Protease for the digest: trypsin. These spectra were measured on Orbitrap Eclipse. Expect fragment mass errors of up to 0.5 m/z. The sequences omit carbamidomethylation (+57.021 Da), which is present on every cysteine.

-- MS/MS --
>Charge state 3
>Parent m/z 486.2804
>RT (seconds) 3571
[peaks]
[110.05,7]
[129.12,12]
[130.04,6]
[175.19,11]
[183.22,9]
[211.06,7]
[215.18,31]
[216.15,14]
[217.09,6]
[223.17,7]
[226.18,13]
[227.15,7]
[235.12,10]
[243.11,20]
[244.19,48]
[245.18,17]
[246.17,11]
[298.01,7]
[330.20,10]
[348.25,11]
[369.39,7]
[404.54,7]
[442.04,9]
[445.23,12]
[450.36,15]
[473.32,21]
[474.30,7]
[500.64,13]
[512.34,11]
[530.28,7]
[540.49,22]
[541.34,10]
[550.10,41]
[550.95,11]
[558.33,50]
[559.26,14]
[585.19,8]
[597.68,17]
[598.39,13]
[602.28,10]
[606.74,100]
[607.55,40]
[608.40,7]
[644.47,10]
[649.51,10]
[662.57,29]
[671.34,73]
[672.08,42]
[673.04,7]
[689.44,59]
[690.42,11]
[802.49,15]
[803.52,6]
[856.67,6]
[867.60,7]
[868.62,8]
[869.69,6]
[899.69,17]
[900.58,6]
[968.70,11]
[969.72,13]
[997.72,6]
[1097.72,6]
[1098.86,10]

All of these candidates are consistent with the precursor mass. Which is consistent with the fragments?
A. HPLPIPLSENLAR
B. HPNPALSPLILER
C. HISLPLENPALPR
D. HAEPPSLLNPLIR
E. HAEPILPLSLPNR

A = HPLPIPLSENLAR. Matched b and y ions stand at 16 for A, 4 for B, 2 for C, 2 for D and 2 for E.

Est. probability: 99%
Labelled peaks: 175.19 = y1, 223.17 = b4²⁺, 235.12 = b2, 246.17 = y2, 330.20 = b3-H2O, 348.25 = b3, 445.23 = b4, 450.36 = y8²⁺, 473.32 = y4, 474.30 = y4 iso1, 550.10 = b10²⁺, 558.33 = b5, 559.26 = b5 iso1, 602.28 = y5, 606.74 = b11²⁺, 689.44 = y6, 690.42 = y6 iso1, 802.49 = y7, 803.52 = y7 iso1